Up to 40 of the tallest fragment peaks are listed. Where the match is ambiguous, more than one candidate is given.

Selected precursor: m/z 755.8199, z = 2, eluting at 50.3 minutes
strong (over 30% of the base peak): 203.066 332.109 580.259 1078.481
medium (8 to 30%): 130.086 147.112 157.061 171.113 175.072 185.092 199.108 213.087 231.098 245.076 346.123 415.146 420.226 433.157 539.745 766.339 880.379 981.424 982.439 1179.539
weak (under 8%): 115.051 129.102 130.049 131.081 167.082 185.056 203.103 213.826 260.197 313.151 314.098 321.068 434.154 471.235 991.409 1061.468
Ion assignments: 1078.481 y(8), 203.066 b(2), 332.109 b(3), 580.259 y(4), 175.072 a(2), 880.379 y(6), 539.745 y(8)²⁺, 766.339 y(5), 981.424 y(7), 420.226 y(3), 213.087 int(ET-H2O), 231.098 int(ET), 433.157 b(4), 245.076 int(DE), 147.112 y(1), 346.123 int(DET), 199.108 int(TP), 1179.539 y(9), 171.113 int(TP-CO), 415.146 b(4)-H2O, 130.086 y(1)-NH3, 313.151 int(PTN), 129.102 y(1)-H2O, 185.056 b(2)-H2O, 314.098 b(3)-H2O, 1061.468 y(8)-NH3, 260.197 y(2), 203.103 int(ET-CO), 434.154 int(C(cam)C(cam)L), 321.068 int(C(cam)C(cam))
Peptide call: SDETPTNWC(cam)C(cam)LK, 99%
Mods: carbamidomethylation on C9 and carbamidomethylation on C10 | Mass error: +1.6 ppm | Cleavages seen: 10 of 11 | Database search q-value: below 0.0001 | Protein match: Coactosin-like protein (DPMN_170267, A0A9D4DYX7) | Location: 19-30 | Species: Dreissena polymorpha | Observed mass: 1509.625 Da

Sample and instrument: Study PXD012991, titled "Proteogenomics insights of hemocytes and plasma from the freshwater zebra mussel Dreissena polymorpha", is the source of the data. Source organism: Dreissena polymorpha. Proteins were digested with trypsin. Recorded on Q Exactive.